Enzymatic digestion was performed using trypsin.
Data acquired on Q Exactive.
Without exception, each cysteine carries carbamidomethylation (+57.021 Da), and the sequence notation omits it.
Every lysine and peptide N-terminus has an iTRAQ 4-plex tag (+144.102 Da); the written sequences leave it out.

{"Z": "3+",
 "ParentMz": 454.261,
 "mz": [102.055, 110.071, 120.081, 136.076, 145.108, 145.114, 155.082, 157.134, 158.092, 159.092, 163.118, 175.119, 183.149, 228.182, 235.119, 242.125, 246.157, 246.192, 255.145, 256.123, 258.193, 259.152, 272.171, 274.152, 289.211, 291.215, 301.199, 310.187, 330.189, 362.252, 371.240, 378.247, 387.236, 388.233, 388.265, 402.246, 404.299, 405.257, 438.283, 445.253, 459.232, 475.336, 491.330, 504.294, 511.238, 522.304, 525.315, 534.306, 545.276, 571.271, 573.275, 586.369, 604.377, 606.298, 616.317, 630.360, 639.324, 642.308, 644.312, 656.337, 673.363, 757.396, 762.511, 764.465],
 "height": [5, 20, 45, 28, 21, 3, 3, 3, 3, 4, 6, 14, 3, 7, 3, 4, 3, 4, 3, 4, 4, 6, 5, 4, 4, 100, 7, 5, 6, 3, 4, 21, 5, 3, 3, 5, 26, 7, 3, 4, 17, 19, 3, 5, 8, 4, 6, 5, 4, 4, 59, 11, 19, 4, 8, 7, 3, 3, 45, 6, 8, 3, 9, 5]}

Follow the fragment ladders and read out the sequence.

Converting the precursor at m/z 454.261 (3+) to neutral mass gives 1359.761 Da.

y-ion ladder, read starting at the C-terminus, from H2O plus a proton (19.018):
y1 291.215: +272.197 = K(+144.10)
y2 404.299: +113.084 = L/I
y3 475.336: +71.037 = A
y4 604.377: +129.041 = E
Delta (MH+ - last y): 756.39 = residues not identified by this step

b series, N-terminal residue first, counted from a proton (1.007):
b1 259.152: +258.145 = N with the terminal +144.10
b2 330.189: +71.037 = A
b3 459.232: +129.043 = E
b4 573.275: +114.043 = N
b5 644.312: +71.037 = A
b6 757.396: +113.084 = L/I

The peptide assignment is NAENAIEALK, for which the calculated mass is 1359.760 Da. The masses do not tell L from I, so that choice is not read from the ladders.

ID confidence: 99%
Peak identities: 291.215: y1; 404.299: y2; 475.336: y3; 604.377: y4; 259.152: b1; 330.189: b2; 459.232: b3; 573.275: b4; 644.312: b5; 757.396: b6; 586.369: y4-18; 545.276: a4; 616.317: a5; 102.055: imm(E); 145.108: cleaved tag